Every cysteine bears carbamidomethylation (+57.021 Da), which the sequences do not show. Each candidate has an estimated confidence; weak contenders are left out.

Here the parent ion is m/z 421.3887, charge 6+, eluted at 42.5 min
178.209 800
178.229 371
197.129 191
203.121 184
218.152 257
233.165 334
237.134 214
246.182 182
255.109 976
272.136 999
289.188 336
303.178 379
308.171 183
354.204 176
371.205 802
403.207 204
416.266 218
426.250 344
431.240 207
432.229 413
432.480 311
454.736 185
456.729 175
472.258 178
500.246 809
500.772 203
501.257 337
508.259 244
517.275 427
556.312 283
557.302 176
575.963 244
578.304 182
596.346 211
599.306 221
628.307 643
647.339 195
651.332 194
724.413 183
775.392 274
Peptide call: DRVEQIK[+114.0429]EYHHLHQAVHAAK (almost certain)
Formula: C110H171N37O32 | Theoretical neutral mass: 2522.2891 Da | Measured neutral mass: 2522.289 Da | Stretches of unproven order: D1-R2, I6-H10, A15-V16, A19-K20
Peak identities: 218.15 = y2, 237.13 = internal-VH, 255.11 = b2-17, 272.14 = b2, 289.19 = y3, 308.17 = internal-AVH, 371.21 = b3, 426.25 = y4, 431.24 = y8(2+), 500.25 = b4, 556.31 = y10(2+), 596.35 = y6, 628.31 = b5, 724.41 = y7, 775.39 = b11(2+)

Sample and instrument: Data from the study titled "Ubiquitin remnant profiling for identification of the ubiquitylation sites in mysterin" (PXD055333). Sample from Homo sapiens. Experimental condition: strain: HEK293T; material: cells; genotype: mysterin RING finger mutant (H4014N) overexpression; extract: K-ε-GG ubiquitin remnant peptide enrichment. Digestion enzyme: trypsin. Fragmentation by HCD; spectra measured on Orbitrap Fusion Lumos.